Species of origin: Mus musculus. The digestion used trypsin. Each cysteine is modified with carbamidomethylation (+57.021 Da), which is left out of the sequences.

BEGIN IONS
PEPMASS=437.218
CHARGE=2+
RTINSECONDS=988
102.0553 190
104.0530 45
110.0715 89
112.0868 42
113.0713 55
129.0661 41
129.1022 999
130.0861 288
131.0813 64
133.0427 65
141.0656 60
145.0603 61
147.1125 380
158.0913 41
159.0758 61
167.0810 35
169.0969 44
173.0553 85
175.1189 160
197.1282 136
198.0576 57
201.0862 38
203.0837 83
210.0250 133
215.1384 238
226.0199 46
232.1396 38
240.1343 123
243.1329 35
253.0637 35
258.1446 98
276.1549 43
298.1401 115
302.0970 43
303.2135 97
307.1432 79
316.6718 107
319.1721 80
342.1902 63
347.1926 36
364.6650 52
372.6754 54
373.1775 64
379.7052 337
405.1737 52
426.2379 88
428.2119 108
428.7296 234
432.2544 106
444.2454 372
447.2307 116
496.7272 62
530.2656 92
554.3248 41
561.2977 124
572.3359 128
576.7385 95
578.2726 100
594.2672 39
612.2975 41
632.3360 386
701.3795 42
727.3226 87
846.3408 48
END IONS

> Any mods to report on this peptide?
The answer is no.

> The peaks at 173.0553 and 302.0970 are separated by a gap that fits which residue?
The spacing comes out at 129.0417. That corresponds to glutamate (E), residue mass 129.0426.

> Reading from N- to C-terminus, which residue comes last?
Lysine (K)

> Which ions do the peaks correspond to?
  147.1125 y1
  276.1549 y2
  347.1926 y3
  444.2454 y4
  572.3359 y5
  701.3795 y6
  379.7052 y7(2+)
  173.0553 b2
  302.0970 b3
  727.3226 b7
  129.1022 y1-H2O
  130.0861 y1-NH3
  258.1446 y2-H2O
  426.2379 y4-H2O
  554.3248 y5-H2O
  342.1902 y6-H2O(2+)
  145.0603 a2
  428.2119 prec-H2O(2+)
  298.1401 int PAE
  102.0553 imm. E

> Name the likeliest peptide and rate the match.
DGEKPAEK
Assignment confidence: confident

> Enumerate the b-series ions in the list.
b2, b3 and b7.

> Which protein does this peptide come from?
Ras-related protein Rab-27B (Rab27b, Q99P58), residues 207 to 214.

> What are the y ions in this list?
y1, y2, y3, y4, y5, y6 and y7.

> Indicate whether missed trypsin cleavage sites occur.
Missed sites: 0.